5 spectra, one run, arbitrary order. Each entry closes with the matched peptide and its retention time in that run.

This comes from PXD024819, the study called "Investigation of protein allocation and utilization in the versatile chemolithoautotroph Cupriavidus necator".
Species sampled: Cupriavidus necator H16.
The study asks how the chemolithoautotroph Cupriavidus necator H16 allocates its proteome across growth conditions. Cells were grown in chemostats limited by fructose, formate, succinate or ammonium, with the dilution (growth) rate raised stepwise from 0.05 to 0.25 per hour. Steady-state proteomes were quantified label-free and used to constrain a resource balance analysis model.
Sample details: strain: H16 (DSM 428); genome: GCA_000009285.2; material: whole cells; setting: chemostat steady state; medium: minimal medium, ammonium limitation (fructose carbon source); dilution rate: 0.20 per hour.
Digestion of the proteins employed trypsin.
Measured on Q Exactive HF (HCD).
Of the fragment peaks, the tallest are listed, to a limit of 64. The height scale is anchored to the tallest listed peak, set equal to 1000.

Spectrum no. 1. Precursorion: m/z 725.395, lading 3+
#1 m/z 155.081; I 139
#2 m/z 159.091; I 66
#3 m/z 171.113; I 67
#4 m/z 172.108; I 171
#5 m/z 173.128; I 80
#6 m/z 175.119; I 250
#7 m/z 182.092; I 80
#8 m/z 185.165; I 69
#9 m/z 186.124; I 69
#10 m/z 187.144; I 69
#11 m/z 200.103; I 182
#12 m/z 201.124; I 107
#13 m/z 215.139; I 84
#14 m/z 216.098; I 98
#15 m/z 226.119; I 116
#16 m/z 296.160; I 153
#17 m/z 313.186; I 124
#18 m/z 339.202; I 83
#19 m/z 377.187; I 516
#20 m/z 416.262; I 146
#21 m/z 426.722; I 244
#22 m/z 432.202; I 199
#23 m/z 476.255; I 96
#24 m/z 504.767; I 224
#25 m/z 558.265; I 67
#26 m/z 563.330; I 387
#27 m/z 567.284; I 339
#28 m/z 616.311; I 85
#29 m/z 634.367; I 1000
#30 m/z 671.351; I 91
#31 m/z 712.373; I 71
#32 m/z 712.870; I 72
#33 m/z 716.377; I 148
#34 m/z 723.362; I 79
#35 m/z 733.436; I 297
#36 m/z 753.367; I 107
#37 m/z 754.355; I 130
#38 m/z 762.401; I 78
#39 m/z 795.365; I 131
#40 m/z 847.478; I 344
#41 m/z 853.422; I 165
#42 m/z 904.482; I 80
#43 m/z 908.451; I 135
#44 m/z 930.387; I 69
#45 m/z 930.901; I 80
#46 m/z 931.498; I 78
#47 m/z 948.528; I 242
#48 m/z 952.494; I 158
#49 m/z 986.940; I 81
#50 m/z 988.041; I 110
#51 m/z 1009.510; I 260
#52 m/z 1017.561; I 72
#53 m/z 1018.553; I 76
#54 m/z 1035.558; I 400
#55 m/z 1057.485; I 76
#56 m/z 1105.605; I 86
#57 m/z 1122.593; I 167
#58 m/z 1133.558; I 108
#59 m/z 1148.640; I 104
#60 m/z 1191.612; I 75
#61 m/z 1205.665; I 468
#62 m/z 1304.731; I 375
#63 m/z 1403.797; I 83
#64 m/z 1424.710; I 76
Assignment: QALASYHVVGLSTNVAFLQR - very high
Identified fragments:
* 171.113 = GL internal
* 172.108 = a2
* 173.128 = LS-CO internal
* 175.119 = y1
* 182.092 = b2-H2O
* 200.103 = b2
* 201.124 = LS internal
* 216.098 = TN internal
* 296.160 = b3-NH3
* 313.186 = b3
* 377.187 = b7-H2O^2
* 416.262 = y3
* 426.722 = b8-H2O^2
* 476.255 = b9-H2O^2
* 504.767 = b10-H2O^2
* 563.330 = y4
* 616.311 = b6-H2O
* 634.367 = y5
* 712.373 = b14-H2O^2
* 712.870 = b14-H2O^2 M+1
* 733.436 = y6
* 753.367 = b7-H2O
* 754.355 = b7-NH3
* 762.401 = b15-NH3^2
* 847.478 = y7
* 853.422 = b8-NH3
* 931.498 = y17^2
* 948.528 = y8
* 952.494 = b9-NH3
* 988.041 = y18^2
* 1009.510 = b10-NH3
* 1035.558 = y9
* 1122.593 = b11-NH3
* 1148.640 = y10
* 1205.665 = y11
* 1304.731 = y12
* 1403.797 = y13
* 1424.710 = b14-NH3
Eluted at 48.5 min

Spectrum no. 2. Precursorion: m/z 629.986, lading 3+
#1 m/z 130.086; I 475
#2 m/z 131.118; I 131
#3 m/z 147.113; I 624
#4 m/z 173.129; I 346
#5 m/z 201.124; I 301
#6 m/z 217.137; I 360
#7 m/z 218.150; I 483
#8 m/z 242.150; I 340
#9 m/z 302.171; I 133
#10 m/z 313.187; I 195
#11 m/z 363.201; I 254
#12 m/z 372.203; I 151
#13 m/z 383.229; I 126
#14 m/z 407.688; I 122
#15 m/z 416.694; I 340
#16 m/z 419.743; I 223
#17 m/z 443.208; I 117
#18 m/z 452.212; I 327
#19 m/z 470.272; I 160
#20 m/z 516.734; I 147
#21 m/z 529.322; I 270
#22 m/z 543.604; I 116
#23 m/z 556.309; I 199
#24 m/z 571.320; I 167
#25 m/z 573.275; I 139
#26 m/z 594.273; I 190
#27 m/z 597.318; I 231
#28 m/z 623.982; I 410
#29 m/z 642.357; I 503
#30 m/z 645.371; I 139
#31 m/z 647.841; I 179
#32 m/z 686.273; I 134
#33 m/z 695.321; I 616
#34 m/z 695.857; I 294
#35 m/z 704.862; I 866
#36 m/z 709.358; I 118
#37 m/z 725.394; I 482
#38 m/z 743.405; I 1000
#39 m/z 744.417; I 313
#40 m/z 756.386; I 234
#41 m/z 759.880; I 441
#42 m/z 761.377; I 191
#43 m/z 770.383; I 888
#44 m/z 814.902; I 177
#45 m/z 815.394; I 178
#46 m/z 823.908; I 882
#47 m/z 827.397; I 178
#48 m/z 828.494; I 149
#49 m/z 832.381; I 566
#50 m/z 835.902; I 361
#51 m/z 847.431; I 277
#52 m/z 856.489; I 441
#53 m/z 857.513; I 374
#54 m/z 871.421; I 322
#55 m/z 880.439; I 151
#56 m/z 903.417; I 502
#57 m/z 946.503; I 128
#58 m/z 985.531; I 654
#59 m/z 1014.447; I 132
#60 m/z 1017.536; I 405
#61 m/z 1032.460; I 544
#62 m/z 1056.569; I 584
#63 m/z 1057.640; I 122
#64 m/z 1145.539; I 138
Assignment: RALETATIEAHTNMMAK - very high
Identified fragments:
* 130.086 = y1-NH3
* 147.113 = y1
* 201.124 = y2-NH3
* 218.150 = y2
* 363.201 = b7-H2O^2
* 372.203 = b7^2
* 407.688 = y7-H2O^2
* 416.694 = y7^2
* 419.743 = b8-H2O^2
* 443.208 = y8-H2O^2
* 452.212 = y8^2
* 470.272 = b4
* 516.734 = y9^2
* 571.320 = b5
* 573.275 = y10^2
* 594.273 = y5
* 597.318 = b11^2
* 623.982 = precursor-H2O^3
* 642.357 = b6
* 647.841 = b12^2
* 695.321 = y6
* 695.857 = b13-H2O^2
* 704.862 = b13^2
* 725.394 = b7-H2O
* 743.405 = b7
* 761.377 = b14-H2O^2
* 770.383 = b14^2
* 827.397 = b15-NH3^2
* 828.494 = a8
* 832.381 = y7
* 835.902 = b15^2
* 856.489 = b8
* 871.421 = b16^2
* 903.417 = y8
* 985.531 = b9
* 1014.447 = y9-H2O
* 1032.460 = y9
* 1056.569 = b10
* 1145.539 = y10
Eluted at 27.2 min

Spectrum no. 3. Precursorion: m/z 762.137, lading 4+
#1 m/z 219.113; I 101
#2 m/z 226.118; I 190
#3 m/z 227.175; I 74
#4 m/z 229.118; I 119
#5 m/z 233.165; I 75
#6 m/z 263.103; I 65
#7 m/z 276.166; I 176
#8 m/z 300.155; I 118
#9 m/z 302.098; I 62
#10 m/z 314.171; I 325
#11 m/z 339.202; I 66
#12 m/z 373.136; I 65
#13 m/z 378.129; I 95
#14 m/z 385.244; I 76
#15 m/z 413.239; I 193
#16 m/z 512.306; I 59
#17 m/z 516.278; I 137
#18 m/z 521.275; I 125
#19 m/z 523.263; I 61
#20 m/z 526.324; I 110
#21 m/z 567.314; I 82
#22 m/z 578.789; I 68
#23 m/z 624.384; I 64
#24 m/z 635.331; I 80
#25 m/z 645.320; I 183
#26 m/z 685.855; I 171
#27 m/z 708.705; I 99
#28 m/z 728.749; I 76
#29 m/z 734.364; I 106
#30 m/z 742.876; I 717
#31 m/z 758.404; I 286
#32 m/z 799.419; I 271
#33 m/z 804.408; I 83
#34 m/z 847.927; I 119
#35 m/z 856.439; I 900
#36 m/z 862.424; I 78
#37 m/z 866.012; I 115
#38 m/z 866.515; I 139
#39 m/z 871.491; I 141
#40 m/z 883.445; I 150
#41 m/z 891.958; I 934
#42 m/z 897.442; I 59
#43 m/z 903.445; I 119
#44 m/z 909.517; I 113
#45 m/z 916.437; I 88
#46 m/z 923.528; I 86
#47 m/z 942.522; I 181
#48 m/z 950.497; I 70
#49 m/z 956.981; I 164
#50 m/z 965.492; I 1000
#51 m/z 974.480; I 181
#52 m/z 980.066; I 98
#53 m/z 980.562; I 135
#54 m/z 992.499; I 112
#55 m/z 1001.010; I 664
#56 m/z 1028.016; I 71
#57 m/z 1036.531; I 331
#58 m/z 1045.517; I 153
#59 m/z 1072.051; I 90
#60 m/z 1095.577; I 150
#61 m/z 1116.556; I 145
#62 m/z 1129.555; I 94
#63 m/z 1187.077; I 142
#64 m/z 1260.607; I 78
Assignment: LAEVLFDDAAAFANINTLDELRTHETR - very high
Identified fragments:
* 219.113 = AF internal
* 229.118 = EV internal
* 263.103 = FD internal
* 276.166 = y2
* 300.155 = AEV internal
* 302.098 = DDA internal
* 314.171 = b3
* 373.136 = DDAA internal
* 378.129 = FDD internal
* 385.244 = a4
* 413.239 = b4
* 521.275 = y8^2
* 526.324 = b5
* 578.789 = y9^2
* 635.331 = y10^2
* 685.855 = y11^2
* 734.364 = y12-NH3^2
* 742.876 = y12^2
* 799.419 = y6
* 847.927 = y14-NH3^2
* 856.439 = y14^2
* 883.445 = y15-NH3^2
* 891.958 = y15^2
* 903.445 = b8
* 956.981 = y16-NH3^2
* 965.492 = y16^2
* 974.480 = b9
* 992.499 = y17-NH3^2
* 1001.010 = y17^2
* 1028.016 = y18-NH3^2
* 1036.531 = y18^2
* 1045.517 = b10
* 1072.051 = y19^2
* 1116.556 = b11
* 1129.555 = y20^2
* 1187.077 = y21^2
* 1260.607 = y22^2
Eluted at 59.8 min

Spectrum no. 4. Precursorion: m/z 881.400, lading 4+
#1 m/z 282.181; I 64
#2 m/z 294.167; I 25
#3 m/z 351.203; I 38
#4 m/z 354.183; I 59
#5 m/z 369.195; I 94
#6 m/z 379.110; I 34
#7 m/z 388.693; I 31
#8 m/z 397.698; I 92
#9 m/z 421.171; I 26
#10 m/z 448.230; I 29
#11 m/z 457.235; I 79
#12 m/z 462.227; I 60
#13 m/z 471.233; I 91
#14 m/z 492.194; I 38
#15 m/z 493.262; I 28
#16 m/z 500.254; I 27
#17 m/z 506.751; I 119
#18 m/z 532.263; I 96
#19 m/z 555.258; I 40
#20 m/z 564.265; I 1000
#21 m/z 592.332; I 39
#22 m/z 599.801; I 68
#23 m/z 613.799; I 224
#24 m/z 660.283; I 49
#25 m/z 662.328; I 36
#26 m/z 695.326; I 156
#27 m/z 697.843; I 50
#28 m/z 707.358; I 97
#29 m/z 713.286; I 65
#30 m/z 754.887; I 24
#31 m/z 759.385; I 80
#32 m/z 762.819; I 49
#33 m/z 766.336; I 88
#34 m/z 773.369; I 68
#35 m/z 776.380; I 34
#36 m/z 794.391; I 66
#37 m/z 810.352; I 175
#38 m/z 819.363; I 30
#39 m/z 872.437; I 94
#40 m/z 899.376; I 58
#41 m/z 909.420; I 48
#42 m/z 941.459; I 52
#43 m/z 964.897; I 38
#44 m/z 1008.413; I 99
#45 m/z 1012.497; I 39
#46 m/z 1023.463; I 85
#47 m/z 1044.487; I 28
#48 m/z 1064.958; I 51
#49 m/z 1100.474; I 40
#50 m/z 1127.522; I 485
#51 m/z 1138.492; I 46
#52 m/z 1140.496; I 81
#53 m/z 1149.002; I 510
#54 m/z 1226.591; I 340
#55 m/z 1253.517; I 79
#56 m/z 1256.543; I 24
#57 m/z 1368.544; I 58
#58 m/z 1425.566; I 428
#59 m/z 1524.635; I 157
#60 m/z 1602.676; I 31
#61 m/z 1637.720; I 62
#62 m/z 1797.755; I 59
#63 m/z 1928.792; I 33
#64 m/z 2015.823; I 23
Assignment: HRAQVDSFADVPALSMC[Carbamidomethyl]LVGDDDNVDYYHGR - very high
Identified fragments:
* 282.181 = PAL internal
* 294.167 = b2
* 354.183 = b6^2
* 369.195 = y3
* 379.110 = SMC[Carbamidomethyl] internal
* 388.693 = b7-H2O^2
* 397.698 = b7^2
* 421.171 = DSFA internal
* 462.227 = b8-H2O^2
* 471.233 = b8^2
* 492.194 = LSMC[Carbamidomethyl] internal
* 493.262 = b4
* 500.254 = PALSM internal
* 506.751 = b9^2
* 532.263 = y4
* 555.258 = b10-H2O^2
* 564.265 = b10^2
* 592.332 = b5
* 613.799 = b11^2
* 660.283 = PALSMC[Carbamidomethyl] internal
* 662.328 = b12^2
* 695.326 = y5
* 697.843 = b13^2
* 707.358 = b6
* 713.286 = y12^2
* 762.819 = y13^2
* 766.336 = y20^3
* 776.380 = b7-H2O
* 794.391 = b7
* 810.352 = y6
* 819.363 = y14^2
* 899.376 = y15^2
* 909.420 = y7
* 941.459 = b8
* 964.897 = y16^2
* 1008.413 = y17^2
* 1012.497 = b9
* 1023.463 = y8
* 1064.958 = y18^2
* 1100.474 = y19^2
* 1127.522 = b10
* 1138.492 = y9
* 1140.496 = y20-NH3^2
* 1149.002 = y20^2
* 1226.591 = b11
* 1253.517 = y10
* 1368.544 = y11
* 1425.566 = y12
* 1524.635 = y13
* 1637.720 = y14
* 1797.755 = y15
* 1928.792 = y16
* 2015.823 = y17
Eluted at 48.9 min

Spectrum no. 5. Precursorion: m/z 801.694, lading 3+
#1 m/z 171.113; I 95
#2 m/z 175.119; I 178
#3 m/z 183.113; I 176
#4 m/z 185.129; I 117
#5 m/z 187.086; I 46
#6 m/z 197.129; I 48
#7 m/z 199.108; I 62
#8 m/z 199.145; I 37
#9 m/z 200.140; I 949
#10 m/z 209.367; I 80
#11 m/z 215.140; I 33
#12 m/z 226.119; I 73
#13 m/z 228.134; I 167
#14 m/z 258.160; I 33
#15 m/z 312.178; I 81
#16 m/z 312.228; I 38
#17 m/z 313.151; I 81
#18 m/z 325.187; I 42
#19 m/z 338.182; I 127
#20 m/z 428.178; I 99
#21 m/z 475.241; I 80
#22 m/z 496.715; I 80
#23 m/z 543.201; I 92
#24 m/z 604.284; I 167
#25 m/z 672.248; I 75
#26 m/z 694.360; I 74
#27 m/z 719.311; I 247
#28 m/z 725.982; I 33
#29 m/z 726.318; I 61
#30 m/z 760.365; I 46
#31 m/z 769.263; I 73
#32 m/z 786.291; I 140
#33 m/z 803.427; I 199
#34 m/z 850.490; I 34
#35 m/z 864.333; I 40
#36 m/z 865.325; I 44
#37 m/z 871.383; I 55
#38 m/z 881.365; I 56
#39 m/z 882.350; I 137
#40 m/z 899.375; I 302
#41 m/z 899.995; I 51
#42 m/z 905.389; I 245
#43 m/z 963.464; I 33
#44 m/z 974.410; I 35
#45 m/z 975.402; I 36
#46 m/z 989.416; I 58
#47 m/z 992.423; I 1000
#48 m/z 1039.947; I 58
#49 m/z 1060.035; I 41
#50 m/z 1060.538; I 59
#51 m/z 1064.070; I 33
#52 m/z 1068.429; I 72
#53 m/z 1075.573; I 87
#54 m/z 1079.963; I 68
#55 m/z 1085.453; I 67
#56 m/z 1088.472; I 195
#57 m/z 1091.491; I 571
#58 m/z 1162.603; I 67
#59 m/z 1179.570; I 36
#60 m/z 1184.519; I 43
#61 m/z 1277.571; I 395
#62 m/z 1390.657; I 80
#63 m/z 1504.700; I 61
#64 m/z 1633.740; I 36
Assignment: NLPTNDDENLWVSWDEYHR - very high
Identified fragments:
* 171.113 = PT-CO internal
* 175.119 = y1
* 199.108 = PT internal
* 200.140 = a2
* 228.134 = b2
* 312.178 = y2
* 313.151 = PTN internal
* 325.187 = b3
* 428.178 = PTND internal
* 475.241 = y3
* 496.715 = y7^2
* 543.201 = PTNDD internal
* 604.284 = y4
* 672.248 = PTNDDE internal
* 719.311 = y5
* 725.982 = y17^3
* 726.318 = y17^3 M+1
* 871.383 = a8
* 881.365 = b8-H2O
* 882.350 = b8-NH3
* 899.375 = b8
* 905.389 = y6
* 974.410 = y7-H2O
* 975.402 = y7-NH3
* 989.416 = y15^2
* 992.423 = y7
* 1039.947 = y16^2
* 1079.963 = y17-NH3^2
* 1088.472 = y17^2
* 1091.491 = y8
* 1277.571 = y9
* 1390.657 = y10
* 1504.700 = y11
* 1633.740 = y12
Eluted at 50.0 min